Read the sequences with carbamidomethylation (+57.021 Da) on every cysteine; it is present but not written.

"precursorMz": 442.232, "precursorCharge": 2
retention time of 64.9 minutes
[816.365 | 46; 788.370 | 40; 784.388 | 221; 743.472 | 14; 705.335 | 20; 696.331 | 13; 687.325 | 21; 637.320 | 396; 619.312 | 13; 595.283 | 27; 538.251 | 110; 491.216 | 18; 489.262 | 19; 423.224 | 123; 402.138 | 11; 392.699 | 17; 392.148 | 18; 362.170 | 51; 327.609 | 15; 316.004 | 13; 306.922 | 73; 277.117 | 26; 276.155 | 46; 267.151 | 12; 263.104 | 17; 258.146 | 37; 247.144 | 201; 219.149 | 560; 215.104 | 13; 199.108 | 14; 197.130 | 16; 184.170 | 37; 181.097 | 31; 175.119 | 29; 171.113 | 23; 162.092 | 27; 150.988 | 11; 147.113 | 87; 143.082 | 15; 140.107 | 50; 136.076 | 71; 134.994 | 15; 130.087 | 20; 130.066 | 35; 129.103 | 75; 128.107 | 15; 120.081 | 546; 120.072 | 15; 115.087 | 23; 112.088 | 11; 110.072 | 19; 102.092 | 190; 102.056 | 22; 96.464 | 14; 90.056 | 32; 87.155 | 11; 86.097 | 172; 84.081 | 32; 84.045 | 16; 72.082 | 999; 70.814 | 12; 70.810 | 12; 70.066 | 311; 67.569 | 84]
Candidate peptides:
1. VFVDFEK 99%
Modified residues: none; Monoisotopic mass: 882.4487 Da; Bond coverage: 6 of 6; Source protein: Gta-1 (WBGene00108716, A0A2A6BWS0); Protein positions: 65-71
Ion assignments:
[816.365 | 46 = ?; 788.370 | 40 = ?; 784.388 | 221 = y6; 743.472 | 14 = ?; 705.335 | 20 = ?; 696.331 | 13 = ?; 687.325 | 21 = ?; 637.320 | 396 = y5; 619.312 | 13 = y5-H2O; 595.283 | 27 = ?; 538.251 | 110 = y4; 491.216 | 18 = int(VDFE); 489.262 | 19 = ?; 423.224 | 123 = y3; 402.138 | 11 = ?; 392.699 | 17 = y6 2+; 392.148 | 18 = int(DFE); 362.170 | 51 = int(FVD); 327.609 | 15 = ?; 316.004 | 13 = ?; 306.922 | 73 = ?; 277.117 | 26 = int(FE); 276.155 | 46 = y2; 267.151 | 12 = ?; 263.104 | 17 = int(DF); 258.146 | 37 = y2-H2O; 247.144 | 201 = b2; 219.149 | 560 = a2; 215.104 | 13 = int(VD); 199.108 | 14 = ?; 197.130 | 16 = ?; 184.170 | 37 = ?; 181.097 | 31 = ?; 175.119 | 29 = ?; 171.113 | 23 = ?; 162.092 | 27 = ?; 150.988 | 11 = ?; 147.113 | 87 = y1; 143.082 | 15 = ?; 140.107 | 50 = ?; 136.076 | 71 = ?; 134.994 | 15 = ?; 130.087 | 20 = y1-NH3; 130.066 | 35 = ?; 129.103 | 75 = y1-H2O; 128.107 | 15 = ?; 120.081 | 546 = imm F; 120.072 | 15 = ?; 115.087 | 23 = ?; 112.088 | 11 = ?; 110.072 | 19 = ?; 102.092 | 190 = ?; 102.056 | 22 = imm E; 96.464 | 14 = ?; 90.056 | 32 = ?; 87.155 | 11 = ?; 86.097 | 172 = ?; 84.081 | 32 = imm K-NH3; 84.045 | 16 = imm E-H2O; 72.082 | 999 = imm V; 70.814 | 12 = ?; 70.810 | 12 = ?; 70.066 | 311 = ?; 67.569 | 84 = ?]

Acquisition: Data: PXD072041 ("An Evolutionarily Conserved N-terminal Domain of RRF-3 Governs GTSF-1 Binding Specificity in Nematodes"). Organisms in this study: Caenorhabditis briggsae and Pristionchus pacificus. Gravid adult lysate immunoprecipitation; short SDS-PAGE run, in-gel trypsin digestion, StageTip desalting; nano-LC C18 94 min gradient on Q Exactive Plus, top 10 data-dependent acquisition, label-free quantification with MaxQuant. Recorded for this sample: material: whole animals (gravid adults); genotype: wild type; treatment: IgG control (rabbit IgG); time: adult; extract: immunoprecipitation. Enzyme used for proteolysis: trypsin. These are HCD spectra acquired on Q Exactive Plus.